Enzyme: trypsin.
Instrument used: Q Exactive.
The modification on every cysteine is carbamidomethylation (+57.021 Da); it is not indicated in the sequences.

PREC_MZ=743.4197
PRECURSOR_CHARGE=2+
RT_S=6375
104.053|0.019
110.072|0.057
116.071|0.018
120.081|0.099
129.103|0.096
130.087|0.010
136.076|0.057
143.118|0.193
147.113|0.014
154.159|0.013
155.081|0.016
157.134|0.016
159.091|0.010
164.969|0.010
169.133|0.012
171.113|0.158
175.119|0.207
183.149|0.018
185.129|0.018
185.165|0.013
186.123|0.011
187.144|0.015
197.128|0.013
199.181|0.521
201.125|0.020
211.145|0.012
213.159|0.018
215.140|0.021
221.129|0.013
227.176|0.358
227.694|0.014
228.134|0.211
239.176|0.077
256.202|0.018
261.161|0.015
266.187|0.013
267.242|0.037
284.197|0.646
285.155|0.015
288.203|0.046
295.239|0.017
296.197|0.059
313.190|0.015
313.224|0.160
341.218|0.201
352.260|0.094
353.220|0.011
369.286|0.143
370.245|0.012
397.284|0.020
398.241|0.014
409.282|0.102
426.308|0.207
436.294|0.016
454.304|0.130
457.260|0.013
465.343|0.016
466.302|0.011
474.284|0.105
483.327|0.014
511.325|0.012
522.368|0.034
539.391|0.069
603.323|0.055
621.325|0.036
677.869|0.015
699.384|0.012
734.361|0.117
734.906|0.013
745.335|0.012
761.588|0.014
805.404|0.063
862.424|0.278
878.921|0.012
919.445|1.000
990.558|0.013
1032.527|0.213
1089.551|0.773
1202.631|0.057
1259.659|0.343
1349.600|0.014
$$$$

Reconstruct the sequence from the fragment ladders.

Converting the precursor at m/z 743.4197 (2+) to neutral mass gives 1484.825 Da.

Stepping through the y ions from the C-terminus, beginning from water plus a proton (19.018):
y1 175.119: +156.101 = R
y2 288.203: +113.084 = L/I
y3 474.284: +186.081 = W
y4 603.323: +129.039 = E
y5 734.361: +131.038 = M
y6 805.404: +71.043 = A
y7 862.424: +57.020 = G
y8 919.445: +57.021 = G
y9 1032.527: +113.082 = L/I
y10 1089.551: +57.024 = G
y11 1202.631: +113.080 = L/I
y12 1259.659: +57.028 = G
MH+ - last y ion: 226.17 = a mass that would fit L/I + L/I

b ladder (N-terminus first), start = proton (1.007):
b2 227.176: +226.169 = a mass that would fit L/I + L/I
b3 284.197: +57.021 = G
b4 397.284: +113.087 = L/I
b5 454.304: +57.020 = G

From these steps alone: [226.169 Da]GLGLGGAMEWLR. L = Leu or Ile.

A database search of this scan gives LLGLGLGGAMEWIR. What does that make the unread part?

226.169 = LL (calculated 226.168)
Peptide mass: 1484.817 Da (calculated).

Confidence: confident
Annotated peaks: {"175.119": "y1", "288.203": "y2", "474.284": "y3", "603.323": "y4", "734.361": "y5", "805.404": "y6", "862.424": "y7", "919.445": "y8", "1032.527": "y9", "1089.551": "y10", "1202.631": "y11", "1259.659": "y12", "227.176": "b2", "284.197": "b3", "397.284": "b4", "454.304": "b5", "457.260": "y3-NH3", "621.325": "y12-H2O++", "677.869": "y13-H2O++", "266.187": "b3-H2O", "436.294": "b5-H2O", "199.181": "a2", "256.202": "a3", "369.286": "a4", "426.308": "a5", "734.906": "precursor-NH3++", "143.118": "int LG-CO", "171.113": "int LG", "228.134": "int GLG", "285.155": "int GLGG", "341.218": "int LGLG", "104.053": "imm. M", "159.091": "imm. W"}